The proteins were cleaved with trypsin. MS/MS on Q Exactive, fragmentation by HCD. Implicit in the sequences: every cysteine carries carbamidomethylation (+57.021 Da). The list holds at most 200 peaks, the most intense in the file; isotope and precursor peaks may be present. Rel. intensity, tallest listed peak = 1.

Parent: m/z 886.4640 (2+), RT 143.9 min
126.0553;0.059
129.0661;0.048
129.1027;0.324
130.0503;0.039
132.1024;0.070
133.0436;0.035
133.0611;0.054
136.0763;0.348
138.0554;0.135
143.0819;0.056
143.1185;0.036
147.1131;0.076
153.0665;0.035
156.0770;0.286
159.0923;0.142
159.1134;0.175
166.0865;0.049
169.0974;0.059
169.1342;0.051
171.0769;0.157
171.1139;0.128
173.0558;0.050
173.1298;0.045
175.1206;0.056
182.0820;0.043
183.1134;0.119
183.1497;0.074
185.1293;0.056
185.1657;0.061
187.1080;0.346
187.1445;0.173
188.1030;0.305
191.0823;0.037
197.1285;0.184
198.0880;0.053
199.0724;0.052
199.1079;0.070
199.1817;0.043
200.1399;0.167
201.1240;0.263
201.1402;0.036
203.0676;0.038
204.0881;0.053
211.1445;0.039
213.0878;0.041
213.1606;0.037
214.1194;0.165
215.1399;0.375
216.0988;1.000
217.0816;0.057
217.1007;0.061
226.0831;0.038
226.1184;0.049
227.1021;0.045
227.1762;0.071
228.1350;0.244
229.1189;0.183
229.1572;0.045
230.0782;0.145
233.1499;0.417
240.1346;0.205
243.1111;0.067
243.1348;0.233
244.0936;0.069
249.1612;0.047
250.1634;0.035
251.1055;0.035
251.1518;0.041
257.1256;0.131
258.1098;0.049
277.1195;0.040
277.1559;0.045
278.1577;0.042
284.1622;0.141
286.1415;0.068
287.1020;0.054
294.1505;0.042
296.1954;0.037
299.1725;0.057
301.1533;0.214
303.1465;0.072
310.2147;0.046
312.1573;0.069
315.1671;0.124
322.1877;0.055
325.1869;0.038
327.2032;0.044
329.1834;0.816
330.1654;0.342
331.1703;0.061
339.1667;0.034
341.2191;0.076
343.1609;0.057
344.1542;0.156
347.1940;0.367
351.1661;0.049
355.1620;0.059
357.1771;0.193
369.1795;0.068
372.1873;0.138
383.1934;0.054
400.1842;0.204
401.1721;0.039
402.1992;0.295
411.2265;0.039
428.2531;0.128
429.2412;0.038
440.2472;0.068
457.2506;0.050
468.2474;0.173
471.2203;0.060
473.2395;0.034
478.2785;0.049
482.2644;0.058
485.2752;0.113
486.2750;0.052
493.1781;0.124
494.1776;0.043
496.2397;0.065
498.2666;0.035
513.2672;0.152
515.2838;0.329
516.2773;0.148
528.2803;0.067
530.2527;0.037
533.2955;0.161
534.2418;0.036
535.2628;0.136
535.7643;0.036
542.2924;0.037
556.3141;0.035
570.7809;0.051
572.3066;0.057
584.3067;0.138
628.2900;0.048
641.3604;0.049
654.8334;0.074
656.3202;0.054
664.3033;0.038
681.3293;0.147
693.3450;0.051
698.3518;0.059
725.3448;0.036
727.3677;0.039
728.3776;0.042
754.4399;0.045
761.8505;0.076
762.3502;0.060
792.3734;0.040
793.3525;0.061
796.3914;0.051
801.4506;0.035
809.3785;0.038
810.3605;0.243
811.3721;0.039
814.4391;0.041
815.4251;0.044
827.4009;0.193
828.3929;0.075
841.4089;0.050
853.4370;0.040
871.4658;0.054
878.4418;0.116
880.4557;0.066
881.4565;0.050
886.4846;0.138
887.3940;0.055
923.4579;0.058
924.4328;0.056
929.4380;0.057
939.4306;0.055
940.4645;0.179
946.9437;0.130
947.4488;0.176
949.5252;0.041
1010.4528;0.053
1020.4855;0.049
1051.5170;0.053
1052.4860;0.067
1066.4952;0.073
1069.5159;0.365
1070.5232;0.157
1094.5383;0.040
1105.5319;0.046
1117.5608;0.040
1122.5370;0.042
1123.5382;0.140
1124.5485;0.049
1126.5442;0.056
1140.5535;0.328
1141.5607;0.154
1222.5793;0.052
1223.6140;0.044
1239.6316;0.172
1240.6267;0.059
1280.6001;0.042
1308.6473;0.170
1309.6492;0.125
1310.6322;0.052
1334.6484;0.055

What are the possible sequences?
- IGDNLANELEAVSVNTL	near certain, 99%

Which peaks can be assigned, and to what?
329.1834 (y3-H2O), 233.1499 (y2), 215.1399 (y2-H2O), 347.1940 (y3), 1069.5159 (b10), 330.1654 (y3-NH3), 515.2838 (y5-H2O), 1140.5535 (b11), 402.1992 (SVNT internal), 810.3605 (b8-NH3), 301.1533 (SVN internal), 400.1842 (b4), 357.1771 (NEL internal), 827.4009 (b8), 940.4645 (b9), 1239.6316 (b12), 1308.6473 (b13-H2O), 533.2955 (y5), 1070.5232 (b10 isotope), 1141.5607 (b11 isotope), 513.2672 (b5), 516.2773 (y5-NH3), 681.3293 (b7-NH3), 1123.5382 (b11-NH3), 372.1873 (a4), 584.3067 (b6), 171.1139 (b2), 428.2531 (y4-H2O), 1309.6492 (b13-H2O isotope), 315.1671 (VNT internal), 485.2752 (a5), 132.1024 (y1), 286.1415 (b3), 1052.4860 (b10-NH3), 496.2397 (b5-NH3), 331.1703 (y3-NH3 isotope), 698.3518 (b7), 1240.6267 (b12 isotope), 923.4579 (b9-NH3), 299.1725 (NLA internal), 343.1609 (DNL internal), 287.1020 (GDN internal), 1051.5170 (b10-H2O), 486.2750 (a5 isotope), 1222.5793 (b12-NH3), 1124.5485 (b11-NH3 isotope), 815.4251 (y8-NH3), 1122.5370 (b11-H2O), 814.4391 (y8-H2O), 809.3785 (b8-H2O), 429.2412 (y4-NH3), 143.1185 (a2), 556.3141 (a6), 339.1667 (NEL-H2O internal)